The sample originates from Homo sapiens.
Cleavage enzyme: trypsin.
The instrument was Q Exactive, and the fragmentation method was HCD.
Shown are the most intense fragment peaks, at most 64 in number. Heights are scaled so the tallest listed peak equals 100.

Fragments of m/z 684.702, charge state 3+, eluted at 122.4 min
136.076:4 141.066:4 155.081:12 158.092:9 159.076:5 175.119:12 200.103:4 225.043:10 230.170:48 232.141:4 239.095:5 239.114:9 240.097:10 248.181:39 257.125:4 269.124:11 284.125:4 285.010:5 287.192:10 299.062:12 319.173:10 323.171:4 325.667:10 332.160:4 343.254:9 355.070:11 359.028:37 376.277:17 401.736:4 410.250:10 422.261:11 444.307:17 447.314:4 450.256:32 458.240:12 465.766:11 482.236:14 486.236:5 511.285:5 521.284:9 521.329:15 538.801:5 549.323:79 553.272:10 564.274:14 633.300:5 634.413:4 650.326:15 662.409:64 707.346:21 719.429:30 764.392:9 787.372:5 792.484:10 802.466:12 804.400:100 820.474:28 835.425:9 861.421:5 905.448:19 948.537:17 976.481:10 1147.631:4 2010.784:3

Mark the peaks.
175.119 → y1
232.141 → y2
319.173 → y3
482.236 → y4
553.272 → y5
650.326 → y6
325.667 → y6^2
707.346 → y7
804.400 → y8
905.448 → y9
976.481 → y10
287.192 → b1
450.256 → b2
549.323 → b3
662.409 → b4
719.429 → b5
820.474 → b6
948.537 → b7
1147.631 → b9
158.092 → y1-NH3
633.300 → y6-NH3
787.372 → y8-NH3
802.466 → b6-H2O
422.261 → a2
521.329 → a3
634.413 → a4
792.484 → a6
141.066 → GT-H2O internal
155.081 → PG internal
159.076 → GT internal
200.103 → QA internal
257.125 → QQ internal
323.171 → PGPA internal
332.160 → PAY internal
486.236 → PGPAY internal
136.076 → immonium Y
230.170 → whole tag

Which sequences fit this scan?
1. [+229.1629]-GYVIGTQQATPGPAYSGR - probable

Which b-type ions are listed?
b1, b2, b3, b4, b5, b6, b7 and b9.

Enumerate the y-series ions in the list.
y1, y2, y3, y4, y5, y6, y7, y8, y9 and y10.